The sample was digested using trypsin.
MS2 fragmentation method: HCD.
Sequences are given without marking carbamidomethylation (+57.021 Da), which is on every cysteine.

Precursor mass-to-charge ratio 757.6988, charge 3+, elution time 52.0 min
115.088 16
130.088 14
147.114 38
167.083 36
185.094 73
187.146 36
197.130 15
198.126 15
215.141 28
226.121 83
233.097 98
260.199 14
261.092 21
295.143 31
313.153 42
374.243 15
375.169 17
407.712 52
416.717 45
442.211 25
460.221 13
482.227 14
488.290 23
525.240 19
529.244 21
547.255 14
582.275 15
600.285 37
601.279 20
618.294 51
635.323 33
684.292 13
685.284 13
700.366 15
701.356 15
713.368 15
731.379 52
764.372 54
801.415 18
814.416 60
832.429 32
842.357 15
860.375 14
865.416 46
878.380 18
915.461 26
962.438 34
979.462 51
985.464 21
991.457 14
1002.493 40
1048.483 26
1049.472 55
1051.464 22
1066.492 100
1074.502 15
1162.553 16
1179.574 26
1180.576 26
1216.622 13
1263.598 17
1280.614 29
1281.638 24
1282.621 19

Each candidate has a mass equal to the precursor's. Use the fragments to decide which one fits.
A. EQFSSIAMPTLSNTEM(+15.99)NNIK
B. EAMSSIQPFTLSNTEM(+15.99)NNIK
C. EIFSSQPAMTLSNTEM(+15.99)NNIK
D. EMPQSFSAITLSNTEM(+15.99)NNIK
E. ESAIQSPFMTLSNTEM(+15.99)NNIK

D

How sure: 99%
Marked peaks:
| m/z | ion |
|---|---|
| 147.114 | y1 |
| 260.199 | y2 |
| 374.243 | y3 |
| 488.290 | y4 |
| 635.323 | y5 |
| 764.372 | y6 |
| 865.416 | y7 |
| 979.462 | y8 |
| 1066.492 | y9 |
| 1179.574 | y10 |
| 1280.614 | y11 |
| 261.092 | b2 |
| 878.380 | b8 |
| 991.457 | b9 |
| 130.088 | y1-NH3 |
| 618.294 | y5-NH3 |
| 700.366 | y6-CH4SO |
| 801.415 | y7-CH4SO |
| 915.461 | y8-CH4SO |
| 962.438 | y8-NH3 |
| 1002.493 | y9-CH4SO |
| 1048.483 | y9-H2O |
| 1049.472 | y9-NH3 |
| 525.240 | y9-NH3²⁺ |
| 1162.553 | y10-NH3 |
| 1216.622 | y11-CH4SO |
| 1263.598 | y11-NH3 |
| 860.375 | b8-H2O |
| 1074.502 | b10-H2O |
| 233.097 | a2 |
| 187.146 | int. IT-CO |
| 197.130 | int. IT-H2O |
| 198.126 | int. PQ-CO |
| 215.141 | int. IT |
| 226.121 | int. PQ |
| 295.143 | int. PQS-H2O |
| 313.153 | int. PQS |
| 460.221 | int. PQSF |
| 547.255 | int. PQSFS |
| 1180.576 | y10+i |